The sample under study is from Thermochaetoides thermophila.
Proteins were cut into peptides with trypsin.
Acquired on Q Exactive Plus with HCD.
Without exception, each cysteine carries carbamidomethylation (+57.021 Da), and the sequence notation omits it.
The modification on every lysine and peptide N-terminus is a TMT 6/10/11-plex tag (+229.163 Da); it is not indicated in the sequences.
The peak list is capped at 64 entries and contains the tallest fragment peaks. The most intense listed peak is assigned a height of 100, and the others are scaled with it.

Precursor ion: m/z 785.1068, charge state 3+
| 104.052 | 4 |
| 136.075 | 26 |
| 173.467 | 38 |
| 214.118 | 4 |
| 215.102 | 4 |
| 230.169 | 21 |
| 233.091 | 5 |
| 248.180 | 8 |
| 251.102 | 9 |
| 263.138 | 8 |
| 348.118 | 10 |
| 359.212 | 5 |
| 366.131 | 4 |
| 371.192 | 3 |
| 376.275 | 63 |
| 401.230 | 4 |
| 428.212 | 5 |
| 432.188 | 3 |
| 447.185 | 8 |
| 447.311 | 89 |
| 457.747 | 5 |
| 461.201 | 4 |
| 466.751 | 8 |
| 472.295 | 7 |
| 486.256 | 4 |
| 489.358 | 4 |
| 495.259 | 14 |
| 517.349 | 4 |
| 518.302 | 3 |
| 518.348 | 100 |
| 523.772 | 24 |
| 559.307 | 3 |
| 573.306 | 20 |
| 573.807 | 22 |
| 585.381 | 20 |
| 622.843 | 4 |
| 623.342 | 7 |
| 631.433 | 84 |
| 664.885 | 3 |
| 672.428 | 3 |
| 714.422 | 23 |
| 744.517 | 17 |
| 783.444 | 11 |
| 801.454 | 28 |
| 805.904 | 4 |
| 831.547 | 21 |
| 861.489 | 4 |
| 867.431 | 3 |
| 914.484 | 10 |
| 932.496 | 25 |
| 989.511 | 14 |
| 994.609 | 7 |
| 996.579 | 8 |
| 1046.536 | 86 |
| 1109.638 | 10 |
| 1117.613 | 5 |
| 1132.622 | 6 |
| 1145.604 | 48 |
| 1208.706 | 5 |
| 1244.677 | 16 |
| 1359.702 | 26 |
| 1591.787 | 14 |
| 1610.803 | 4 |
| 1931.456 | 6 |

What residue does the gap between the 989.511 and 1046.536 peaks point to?
A residue mass of 57.021, that of glycine (G), matches the observed gap of 57.025.

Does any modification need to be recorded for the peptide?
No, none.

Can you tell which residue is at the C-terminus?
K, lysine.

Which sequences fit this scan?
ELIESMGGVVDYSILAAK
Posterior probability: 99%

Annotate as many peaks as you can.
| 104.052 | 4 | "M immonium"
| 136.075 | 26 | "Y immonium"
| 173.467 | 38 | "?"
| 214.118 | 4 | "GGV internal"
| 215.102 | 4 | "VD internal"
| 230.169 | 21 | "intact tag"
| 233.091 | 5 | "YS-H2O internal"
| 248.180 | 8 | "?"
| 251.102 | 9 | "YS internal"
| 263.138 | 8 | "?"
| 348.118 | 10 | "DYS-H2O internal"
| 359.212 | 5 | "b1"
| 366.131 | 4 | "DYS internal"
| 371.192 | 3 | "GVVD internal"
| 376.275 | 63 | "y1"
| 401.230 | 4 | "?"
| 428.212 | 5 | "?"
| 432.188 | 3 | "?"
| 447.185 | 8 | "?"
| 447.311 | 89 | "y2"
| 457.747 | 5 | "?"
| 461.201 | 4 | "?"
| 466.751 | 8 | "?"
| 472.295 | 7 | "b2"
| 486.256 | 4 | "?"
| 489.358 | 4 | "?"
| 495.259 | 14 | "?"
| 517.349 | 4 | "?"
| 518.302 | 3 | "?"
| 518.348 | 100 | "y3"
| 523.772 | 24 | "?"
| 559.307 | 3 | "?"
| 573.306 | 20 | "?"
| 573.807 | 22 | "?"
| 585.381 | 20 | "b3"
| 622.843 | 4 | "?"
| 623.342 | 7 | "?"
| 631.433 | 84 | "y4"
| 664.885 | 3 | "?"
| 672.428 | 3 | "?"
| 714.422 | 23 | "b4"
| 744.517 | 17 | "y5"
| 783.444 | 11 | "b5-H2O"
| 801.454 | 28 | "b5"
| 805.904 | 4 | "?"
| 831.547 | 21 | "y6"
| 861.489 | 4 | "?"
| 867.431 | 3 | "?"
| 914.484 | 10 | "b6-H2O"
| 932.496 | 25 | "b6"
| 989.511 | 14 | "b7"
| 994.609 | 7 | "y7"
| 996.579 | 8 | "?"
| 1046.536 | 86 | "b8"
| 1109.638 | 10 | "y8"
| 1117.613 | 5 | "a9"
| 1132.622 | 6 | "?"
| 1145.604 | 48 | "b9"
| 1208.706 | 5 | "y9"
| 1244.677 | 16 | "b10"
| 1359.702 | 26 | "b11"
| 1591.787 | 14 | "b13-H2O"
| 1610.803 | 4 | "?"
| 1931.456 | 6 | "?"

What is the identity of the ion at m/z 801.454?
Peak m/z 801.454 -> b5: the first 5 residues (ELIES), charge 1+.

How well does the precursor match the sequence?
Calculation gives m/z 785.1078, hence an error of -1.3 ppm.

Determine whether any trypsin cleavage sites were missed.
Count: 0.

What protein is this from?
Large ribosomal subunit protein uL2m (CTHT_0009980, G0S0G9, Chaetomium thermophilum), residues 194 to 211.